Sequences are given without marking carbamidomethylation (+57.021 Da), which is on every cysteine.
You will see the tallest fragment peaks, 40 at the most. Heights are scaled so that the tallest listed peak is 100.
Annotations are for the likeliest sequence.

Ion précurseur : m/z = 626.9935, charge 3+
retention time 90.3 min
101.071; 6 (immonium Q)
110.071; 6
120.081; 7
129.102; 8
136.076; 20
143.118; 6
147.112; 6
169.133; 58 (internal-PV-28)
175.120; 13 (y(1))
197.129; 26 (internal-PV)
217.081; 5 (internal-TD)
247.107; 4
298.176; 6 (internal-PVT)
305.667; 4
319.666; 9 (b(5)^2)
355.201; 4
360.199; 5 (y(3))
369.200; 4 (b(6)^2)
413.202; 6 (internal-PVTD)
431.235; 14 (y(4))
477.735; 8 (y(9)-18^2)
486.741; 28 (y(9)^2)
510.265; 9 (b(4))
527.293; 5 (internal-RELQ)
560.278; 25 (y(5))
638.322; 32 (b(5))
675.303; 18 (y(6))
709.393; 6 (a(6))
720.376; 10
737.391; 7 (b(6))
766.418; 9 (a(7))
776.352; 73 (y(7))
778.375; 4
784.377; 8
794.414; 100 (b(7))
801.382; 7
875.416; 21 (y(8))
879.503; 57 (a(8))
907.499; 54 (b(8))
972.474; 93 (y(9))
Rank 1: [Gln->pyro-Glu]-QRELQVGIPVTDEAGQR
Conf.: almost certain
Runners-up: none
Modifications: cyclisation to pyroglutamate on the N-terminus
Elemental formula: C79H131N25O28
Calculated monoisotopic mass: 1877.9595 Da
Precursor error: -0.5 ppm
Matched intensity: 88%
Cleavages seen: 12 of 16

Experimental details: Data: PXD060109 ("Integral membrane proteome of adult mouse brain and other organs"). The sample was obtained from Mus musculus. Recorded for this sample: genotype: wild type; material: spleen; extract: integral membrane fraction (carbonate-extracted); time: adult. The proteins had been digested by trypsin.